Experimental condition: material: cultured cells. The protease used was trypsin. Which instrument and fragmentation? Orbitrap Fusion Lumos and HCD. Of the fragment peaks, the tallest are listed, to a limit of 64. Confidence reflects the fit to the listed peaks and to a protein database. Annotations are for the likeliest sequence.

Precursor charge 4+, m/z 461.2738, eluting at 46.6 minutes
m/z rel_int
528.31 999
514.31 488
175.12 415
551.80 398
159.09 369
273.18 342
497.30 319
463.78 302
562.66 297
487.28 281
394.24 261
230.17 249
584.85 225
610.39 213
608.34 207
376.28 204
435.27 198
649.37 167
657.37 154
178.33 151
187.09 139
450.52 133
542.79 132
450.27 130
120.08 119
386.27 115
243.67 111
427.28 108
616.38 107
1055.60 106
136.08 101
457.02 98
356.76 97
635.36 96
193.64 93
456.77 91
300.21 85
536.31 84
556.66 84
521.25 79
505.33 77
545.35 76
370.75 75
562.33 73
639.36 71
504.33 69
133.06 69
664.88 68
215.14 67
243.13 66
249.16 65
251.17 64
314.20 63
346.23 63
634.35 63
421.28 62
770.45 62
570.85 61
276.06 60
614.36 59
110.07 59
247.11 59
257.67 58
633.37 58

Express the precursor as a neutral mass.
Take the m/z, subtract 1.00728, multiply what remains by 4, and you get 1841.066 Da.

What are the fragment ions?
mz,ion
175.12,y1
545.35,y4
273.18,y4++
394.24,y6++
487.28,y8++
551.80,y9++
608.34,y10++
664.88,y11++
386.27,b1
193.64,b1++
257.67,b2++
370.75,b4++
435.27,b5++
463.78,b6++
1055.60,b7
528.31,b7++
584.85,b8++
649.37,b9++
556.66,b12+++
314.20,y2-NH3
427.28,y3-NH3
657.37,y5-NH3
770.45,y6-NH3
542.79,y9-H2O++
497.30,b2-NH3
249.16,b2-NH3++
610.39,b3-NH3
456.77,parent-H2O++++
457.02,parent-NH3++++
215.14,internal TL
243.13,internal LE
230.17,cleaved tag

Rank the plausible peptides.
[+229.1629]-RQLLEGELETLRR
Confidence in the match: 99%
Other candidates: none in contention

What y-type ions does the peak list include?
y1, y4, y6, y8, y9, y10 and y11.

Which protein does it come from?
Periplakin (PPL, O60437), residues 1473 to 1485.